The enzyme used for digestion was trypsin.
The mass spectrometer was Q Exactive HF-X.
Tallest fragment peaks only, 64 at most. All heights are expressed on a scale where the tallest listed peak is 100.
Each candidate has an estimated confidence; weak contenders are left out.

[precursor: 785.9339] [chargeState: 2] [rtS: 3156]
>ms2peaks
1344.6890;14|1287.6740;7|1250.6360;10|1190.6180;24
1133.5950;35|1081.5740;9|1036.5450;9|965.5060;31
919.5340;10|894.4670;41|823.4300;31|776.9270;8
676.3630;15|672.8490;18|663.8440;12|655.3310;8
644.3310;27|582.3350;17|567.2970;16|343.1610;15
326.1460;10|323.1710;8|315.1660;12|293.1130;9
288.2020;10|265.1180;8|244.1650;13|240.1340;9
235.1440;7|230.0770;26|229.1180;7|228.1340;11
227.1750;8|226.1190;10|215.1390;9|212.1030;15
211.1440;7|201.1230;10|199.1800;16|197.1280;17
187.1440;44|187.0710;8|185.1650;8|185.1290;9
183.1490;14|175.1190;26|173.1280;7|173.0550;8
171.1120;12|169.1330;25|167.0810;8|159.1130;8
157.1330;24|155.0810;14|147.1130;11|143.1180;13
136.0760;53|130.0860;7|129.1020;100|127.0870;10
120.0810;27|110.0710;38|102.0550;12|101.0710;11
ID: LLGPGPAAAFSVSVER, confident
Formula: C71H115N19O21; Precursor mass error: +1.1 ppm; Share of listed intensity explained: 36%
Assigned peaks:
ion	m/z
y8	894.4670
y11	1133.5950
y9	965.5060
y7	823.4300
Imm-F	120.0810
y1	175.1190
y12	1190.6180
y14++	672.8490
y11++	567.2970
a2	199.1800
y6	676.3630
int. GPG	212.1030
y14	1344.6890
y14-H2O++	663.8440
Imm-E	102.0550
int. GPA	226.1190
y10	1036.5450
int. PAA	240.1340
p-H2O++	776.9270
int. PGPA	323.1710
b2	227.1750
y13	1287.6740